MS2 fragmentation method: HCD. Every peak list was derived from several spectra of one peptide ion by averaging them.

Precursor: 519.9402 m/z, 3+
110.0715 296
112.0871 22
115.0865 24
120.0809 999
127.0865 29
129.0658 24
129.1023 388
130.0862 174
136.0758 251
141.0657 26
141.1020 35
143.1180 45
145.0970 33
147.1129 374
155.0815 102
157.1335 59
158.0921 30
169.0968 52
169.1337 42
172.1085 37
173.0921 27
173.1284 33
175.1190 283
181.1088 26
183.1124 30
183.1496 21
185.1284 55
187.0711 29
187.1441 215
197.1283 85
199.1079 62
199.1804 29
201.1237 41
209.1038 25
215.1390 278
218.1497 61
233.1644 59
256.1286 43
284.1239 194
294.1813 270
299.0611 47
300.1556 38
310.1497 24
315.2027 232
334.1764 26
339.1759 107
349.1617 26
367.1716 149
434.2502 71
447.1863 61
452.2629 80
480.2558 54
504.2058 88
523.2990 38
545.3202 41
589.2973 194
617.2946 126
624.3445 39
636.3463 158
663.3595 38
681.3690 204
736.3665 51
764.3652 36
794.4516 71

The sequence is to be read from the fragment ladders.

Precursor neutral mass is 1556.799 Da (m/z 519.9402, charge state 3+).

With water plus a proton (19.018) as the starting point, the y ladder from the C-terminus reads:
y1 147.1129: +128.0951 = K
y2 218.1497: +71.0368 = A
y3 315.2027: +97.0530 = P
y4 452.2629: +137.0602 = H
y5 523.2990: +71.0361 = A
y6 624.3445: +101.0455 = T
y7 681.3690: +57.0245 = G
y8 794.4516: +113.0826 = L/I
From the last y ion up to MH+: 763.35 = residues left unassigned

b series (read from the N-terminus; start 1.007, a proton):
b2 155.0815: +154.0742 = maybe G + P; order not shown
b3 284.1239: +129.0424 = E
b4 447.1863: +163.0624 = Y
b5 504.2058: +57.0195 = G
b6 617.2946: +113.0888 = L/I
b7 764.3652: +147.0706 = F

Sequence with mass gaps: [154.0742 Da]EYGLFLGTAHPAK. Read L as L or I.

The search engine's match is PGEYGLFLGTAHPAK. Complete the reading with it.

Gap 154.0742 -> PG (154.074)
Total: 1556.799 Da calculated, 1556.799 Da from the precursor.

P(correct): 99%
Annotation: immonium H (110.0715); immonium F (120.0809); a2 (127.0865); y1-H2O (129.1023); y1-NH3 (130.0862); immonium Y (136.0758); int. PA-CO (141.1020); int. TA-CO (145.0970); y1 (147.1129); b2 (155.0815); int. PA (169.0968); int. TA (173.0921); int. AH-CO (181.1088); int. GE (187.0711); y2-NH3 (201.1237); int. AH (209.1038); y2 (218.1497); a3 (256.1286); b3 (284.1239); int. TAH (310.1497); y3 (315.2027); int. YGL (334.1764); int. GTAH (367.1716); y4-H2O (434.2502); b4 (447.1863); y4 (452.2629); b5 (504.2058); y5 (523.2990); a6 (589.2973); b6 (617.2946); y6 (624.3445); y7-H2O (663.3595); y7 (681.3690); a7 (736.3665); b7 (764.3652); y8 (794.4516)